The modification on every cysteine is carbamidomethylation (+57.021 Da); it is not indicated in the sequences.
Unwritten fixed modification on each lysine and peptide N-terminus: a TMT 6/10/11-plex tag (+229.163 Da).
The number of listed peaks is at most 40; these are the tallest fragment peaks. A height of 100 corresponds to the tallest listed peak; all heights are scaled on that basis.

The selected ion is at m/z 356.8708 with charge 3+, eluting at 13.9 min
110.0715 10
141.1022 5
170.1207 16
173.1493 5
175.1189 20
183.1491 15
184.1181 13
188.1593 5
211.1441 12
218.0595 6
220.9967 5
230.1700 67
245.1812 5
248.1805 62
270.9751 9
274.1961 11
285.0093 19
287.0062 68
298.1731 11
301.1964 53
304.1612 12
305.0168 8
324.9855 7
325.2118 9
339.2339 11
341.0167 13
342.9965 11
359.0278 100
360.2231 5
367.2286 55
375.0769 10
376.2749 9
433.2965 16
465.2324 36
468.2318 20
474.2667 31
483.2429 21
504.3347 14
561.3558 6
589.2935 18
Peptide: HLN[Deamidated]GIER (probable)
Molecular formula: C43[13C]4H78N13[15N]O14; Precursor error: -1.9 ppm; Intensity explained: 30%; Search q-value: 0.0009; Protein's organism: Oceanidesulfovibrio marinus; Precursor neutral mass: 1067.591 Da; Order not shown by the fragments: G4-I5
Fragment matches: y1 (175.1189) | y2 (304.1612) | y4 (474.2667) | y5 (589.2935) | b1 (367.2286) | b1++ (184.1181) | b3++ (298.1731) | a1 (339.2339) | Imm-H (110.0715) | cleaved tag (230.1700)

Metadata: The sample under study is from Oceanidesulfovibrio marinus. The enzyme used for digestion was trypsin. Fragment spectra were generated by HCD and measured on Q Exactive Plus.